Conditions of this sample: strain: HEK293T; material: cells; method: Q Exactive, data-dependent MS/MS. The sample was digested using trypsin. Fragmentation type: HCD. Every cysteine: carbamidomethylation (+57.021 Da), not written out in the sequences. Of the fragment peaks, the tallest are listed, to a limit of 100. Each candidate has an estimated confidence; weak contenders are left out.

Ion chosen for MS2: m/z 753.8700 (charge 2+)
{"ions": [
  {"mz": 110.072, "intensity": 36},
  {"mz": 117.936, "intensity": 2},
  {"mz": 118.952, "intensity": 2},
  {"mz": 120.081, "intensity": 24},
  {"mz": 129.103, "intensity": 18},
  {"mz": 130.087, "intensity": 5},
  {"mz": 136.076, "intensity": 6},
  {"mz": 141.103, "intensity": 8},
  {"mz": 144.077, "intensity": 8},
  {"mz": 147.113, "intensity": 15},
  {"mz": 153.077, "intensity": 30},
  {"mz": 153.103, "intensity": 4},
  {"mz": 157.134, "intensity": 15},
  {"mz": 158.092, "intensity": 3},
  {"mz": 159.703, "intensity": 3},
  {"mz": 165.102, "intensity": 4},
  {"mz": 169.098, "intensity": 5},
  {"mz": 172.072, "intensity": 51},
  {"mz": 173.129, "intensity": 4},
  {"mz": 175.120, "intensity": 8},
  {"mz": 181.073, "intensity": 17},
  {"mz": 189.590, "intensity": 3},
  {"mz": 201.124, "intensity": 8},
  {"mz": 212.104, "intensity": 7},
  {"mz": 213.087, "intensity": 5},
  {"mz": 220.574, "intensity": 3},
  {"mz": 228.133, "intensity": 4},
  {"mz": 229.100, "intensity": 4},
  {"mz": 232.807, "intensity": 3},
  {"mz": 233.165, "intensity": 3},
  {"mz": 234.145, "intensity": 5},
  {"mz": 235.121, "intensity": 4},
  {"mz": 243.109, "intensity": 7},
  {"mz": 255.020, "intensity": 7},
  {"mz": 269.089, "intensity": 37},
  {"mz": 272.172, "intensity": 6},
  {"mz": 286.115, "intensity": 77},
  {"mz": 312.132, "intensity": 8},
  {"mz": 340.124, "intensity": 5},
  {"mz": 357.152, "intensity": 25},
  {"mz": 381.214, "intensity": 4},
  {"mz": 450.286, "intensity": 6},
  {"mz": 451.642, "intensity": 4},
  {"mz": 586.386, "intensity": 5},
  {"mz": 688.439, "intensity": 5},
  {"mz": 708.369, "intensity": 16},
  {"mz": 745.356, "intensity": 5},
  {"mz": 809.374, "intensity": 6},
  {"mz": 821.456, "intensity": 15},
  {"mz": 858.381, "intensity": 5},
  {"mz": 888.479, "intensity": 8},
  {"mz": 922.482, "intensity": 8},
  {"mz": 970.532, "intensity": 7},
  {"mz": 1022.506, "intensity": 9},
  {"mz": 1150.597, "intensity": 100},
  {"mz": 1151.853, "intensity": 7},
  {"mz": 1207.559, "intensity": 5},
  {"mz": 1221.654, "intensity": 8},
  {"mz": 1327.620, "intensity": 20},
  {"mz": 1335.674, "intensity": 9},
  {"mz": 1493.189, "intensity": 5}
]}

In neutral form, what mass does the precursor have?
It is 1505.725 Da, since (m/z − 1.00728) × 2 gives that value.

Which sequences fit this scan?
1) [Carbamyl]-QNAPMTLEEFRK (0.90)

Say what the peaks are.
120.081 = F immonium, 129.103 = y1-H2O, 130.087 = y1-NH3, 141.103 = internal AP-CO, 144.077 = a1, 147.113 = y1, 169.098 = internal AP, 172.072 = b1, 229.100 = internal PM, 269.089 = b2-NH3, 286.115 = b2, 340.124 = b3-NH3, 357.152 = b3, 450.286 = y3, 708.369 = y5, 745.356 = parent-NH3++, 821.456 = y6, 1150.597 = y9, 1335.674 = y11

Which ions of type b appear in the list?
b1, b2 and b3.

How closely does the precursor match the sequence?
m/z calculated: 753.8721. Resulting error: -2.8 ppm.

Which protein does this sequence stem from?
Golgi-specific brefeldin A-resistance guanine nucleotide exchange factor 1 (GBF1, Q92538), residues 846 to 857.